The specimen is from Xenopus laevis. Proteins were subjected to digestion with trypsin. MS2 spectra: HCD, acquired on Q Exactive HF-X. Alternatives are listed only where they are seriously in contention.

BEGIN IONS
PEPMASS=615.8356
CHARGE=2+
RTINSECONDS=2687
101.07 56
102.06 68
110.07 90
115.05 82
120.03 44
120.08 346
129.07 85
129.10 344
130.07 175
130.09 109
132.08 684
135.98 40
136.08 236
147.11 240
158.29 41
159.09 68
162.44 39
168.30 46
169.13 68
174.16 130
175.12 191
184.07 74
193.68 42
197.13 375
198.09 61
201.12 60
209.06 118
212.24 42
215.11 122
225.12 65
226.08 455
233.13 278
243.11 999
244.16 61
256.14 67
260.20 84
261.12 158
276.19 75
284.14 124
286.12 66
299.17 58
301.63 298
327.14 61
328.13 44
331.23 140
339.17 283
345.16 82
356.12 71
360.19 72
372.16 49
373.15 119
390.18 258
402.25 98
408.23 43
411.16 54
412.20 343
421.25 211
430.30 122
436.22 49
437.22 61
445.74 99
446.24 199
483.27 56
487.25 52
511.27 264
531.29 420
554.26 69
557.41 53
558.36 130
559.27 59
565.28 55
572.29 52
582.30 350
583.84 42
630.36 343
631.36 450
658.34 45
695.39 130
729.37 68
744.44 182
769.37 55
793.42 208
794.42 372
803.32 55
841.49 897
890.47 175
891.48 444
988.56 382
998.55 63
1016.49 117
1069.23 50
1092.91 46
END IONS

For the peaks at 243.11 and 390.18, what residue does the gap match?
The separation is 147.07, consistent with phenylalanine (F) at residue mass 147.07.

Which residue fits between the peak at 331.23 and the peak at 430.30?
The match is valine (V): gap 99.07, residue mass 99.07.

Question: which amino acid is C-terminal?
K, that is, lysine.

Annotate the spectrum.
b2 (243.11) | y7 (841.49) | b2-17 (226.08) | y8 (988.56) | internal PWQVA (582.30) | immonium F (120.08) | y1-18 (129.10) | internal PWQ (412.20) | internal PWQV (511.27) | b3 (390.18) | y1 (147.11) | y7^2 (421.25) | y6 (744.44) | y3 (331.23) | y5 (558.36) | internal PWQVAI (695.39) | a2 (215.11) | y4 (430.30) | b3-17 (373.15) | y1-17 (130.09) | y2 (260.20) | immonium W (159.09) | internal QFPW (559.27) | internal QVA (299.17) | immonium Q (101.07) | b3-18 (372.16)

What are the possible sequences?
1. NQFPWQVAIK [0.99]